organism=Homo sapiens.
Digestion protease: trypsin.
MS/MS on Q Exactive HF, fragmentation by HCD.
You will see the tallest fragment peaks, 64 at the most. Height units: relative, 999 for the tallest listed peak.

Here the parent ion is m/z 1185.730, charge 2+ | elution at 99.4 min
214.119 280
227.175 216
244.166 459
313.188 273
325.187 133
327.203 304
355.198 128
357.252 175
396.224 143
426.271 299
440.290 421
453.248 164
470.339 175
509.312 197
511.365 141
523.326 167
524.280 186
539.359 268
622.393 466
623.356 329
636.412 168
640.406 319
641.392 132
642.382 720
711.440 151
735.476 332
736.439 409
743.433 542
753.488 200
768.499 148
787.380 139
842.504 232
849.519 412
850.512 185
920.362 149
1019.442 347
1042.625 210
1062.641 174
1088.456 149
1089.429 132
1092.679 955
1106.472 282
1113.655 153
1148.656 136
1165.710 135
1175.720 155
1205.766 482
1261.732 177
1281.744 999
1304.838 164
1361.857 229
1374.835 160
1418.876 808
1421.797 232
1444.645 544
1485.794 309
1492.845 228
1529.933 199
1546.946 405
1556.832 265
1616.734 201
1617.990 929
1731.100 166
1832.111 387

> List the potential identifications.
LLGRVTIAQGGVLPNIQAVLLPK
Match probability: 0.99
Could also be: none

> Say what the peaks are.
214.119 → internal-GGV
227.175 → b2
244.166 → y2
313.188 → internal-IAQ
325.187 → internal-LPN
327.203 → internal-GGVL
357.252 → y3
440.290 → b4
453.248 → internal-PNIQ
470.339 → y4
539.359 → b5
622.393 → b6-H2O
623.356 → internal-PNIQAV
640.406 → b6
735.476 → b7-H2O
736.439 → b15-H2O++
753.488 → b7
768.499 → y7
1092.679 → y10
1165.710 → b12
1205.766 → y11
1304.838 → y12
1361.857 → y13
1418.876 → y14
1529.933 → y15-NH3
1546.946 → y15
1617.990 → y16
1832.111 → y18

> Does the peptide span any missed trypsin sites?
1 altogether: after R4.

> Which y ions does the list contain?
y2, y3, y4, y7, y10, y11, y12, y13, y14, y15, y16 and y18.

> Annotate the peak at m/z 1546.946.
The ion y15 accounts for m/z 1546.946: the last 15 residues (QGGVLPNIQAVLLPK), charge 1+.